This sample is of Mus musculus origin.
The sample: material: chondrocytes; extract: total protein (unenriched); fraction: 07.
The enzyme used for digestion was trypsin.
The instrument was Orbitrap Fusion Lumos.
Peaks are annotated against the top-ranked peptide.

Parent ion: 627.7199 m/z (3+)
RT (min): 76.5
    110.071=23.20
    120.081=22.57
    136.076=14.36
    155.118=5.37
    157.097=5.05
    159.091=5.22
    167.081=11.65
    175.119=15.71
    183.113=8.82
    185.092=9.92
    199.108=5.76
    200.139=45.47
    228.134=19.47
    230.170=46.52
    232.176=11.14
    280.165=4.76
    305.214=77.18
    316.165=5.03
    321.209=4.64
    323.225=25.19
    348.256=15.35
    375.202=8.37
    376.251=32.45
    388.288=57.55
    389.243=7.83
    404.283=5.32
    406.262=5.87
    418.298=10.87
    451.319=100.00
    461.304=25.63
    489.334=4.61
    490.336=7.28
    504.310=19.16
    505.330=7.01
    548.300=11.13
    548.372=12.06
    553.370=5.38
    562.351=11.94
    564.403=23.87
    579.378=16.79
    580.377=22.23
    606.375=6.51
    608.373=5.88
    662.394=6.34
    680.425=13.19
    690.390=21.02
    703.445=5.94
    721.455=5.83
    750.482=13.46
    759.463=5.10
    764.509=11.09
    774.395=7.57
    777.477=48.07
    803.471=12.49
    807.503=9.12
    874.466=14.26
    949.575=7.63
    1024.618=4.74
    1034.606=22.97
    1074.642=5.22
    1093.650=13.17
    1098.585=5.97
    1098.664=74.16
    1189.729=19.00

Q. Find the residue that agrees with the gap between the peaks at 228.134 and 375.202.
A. With a residue mass of 147.068, phenylalanine (F) matches the gap of 147.068.

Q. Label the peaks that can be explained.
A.
y1 +K[TMTpro]	451.319
y2 +Q	579.378
y3 +T	680.425
y4 +P	777.477
y4++	389.243
y7 +PSL	1074.642
b2 +NL	228.134
b3 +F	375.202
b4 +K[TMTpro]	807.503
y2-NH3	562.351
y4-H2O	759.463
a2	200.139
Imm-F	120.081
whole tag	305.214

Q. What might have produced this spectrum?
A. NLFK[TMTpro]PSLPTQK[TMTpro], probability 0.99

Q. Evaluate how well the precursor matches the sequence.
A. Error in ppm: -0.1 (calculated m/z 627.7200).

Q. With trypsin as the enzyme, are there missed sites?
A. Zero.

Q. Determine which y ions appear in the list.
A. y1, y2, y3, y4 and y7.

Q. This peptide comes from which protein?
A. GDH/6PGL endoplasmic bifunctional protein (H6pd, Q8CFX1), residues 414 to 424.